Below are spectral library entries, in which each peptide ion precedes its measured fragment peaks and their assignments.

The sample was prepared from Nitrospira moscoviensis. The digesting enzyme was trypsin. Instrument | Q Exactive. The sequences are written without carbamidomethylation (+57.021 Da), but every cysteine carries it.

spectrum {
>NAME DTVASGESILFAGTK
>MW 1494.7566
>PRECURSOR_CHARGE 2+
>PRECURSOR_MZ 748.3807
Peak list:
105.874: 12 / 110.071: 11 / 112.087: 14 / 117.596: 12 / 120.080: 19 immonium F
129.102: 35 y1-H2O / 130.065: 15 / 136.075: 32 / 136.676: 9 / 143.118: 13 int. VA-CO
143.670: 10 / 144.527: 10 / 147.112: 18 y1 / 152.536: 9 / 153.586: 14
157.096: 13 / 158.092: 12 / 171.112: 18 int. VA / 173.128: 13 / 175.118: 39
186.087: 15 / 189.086: 44 a2 / 199.071: 43 b2-H2O / 201.098: 31 / 217.081: 48 b2
270.144: 18 / 298.138: 100 b3-H2O / 301.039: 16 / 301.184: 10 / 305.180: 34 y3
305.216: 12 / 316.150: 34 b3 / 367.196: 15 / 376.217: 36 y4 / 387.186: 15 b4
456.204: 16 b5-H2O / 470.394: 19 / 523.284: 38 y5 / 631.339: 12 y13-H2O++ / 636.363: 35 y6
770.135: 12 / 836.473: 23 y8 / 1023.532: 14 / 1076.951: 14 / 1109.558: 36
1110.544: 16 / 1180.599: 15 y12 / 1371.756: 14
}
Certainty: near certain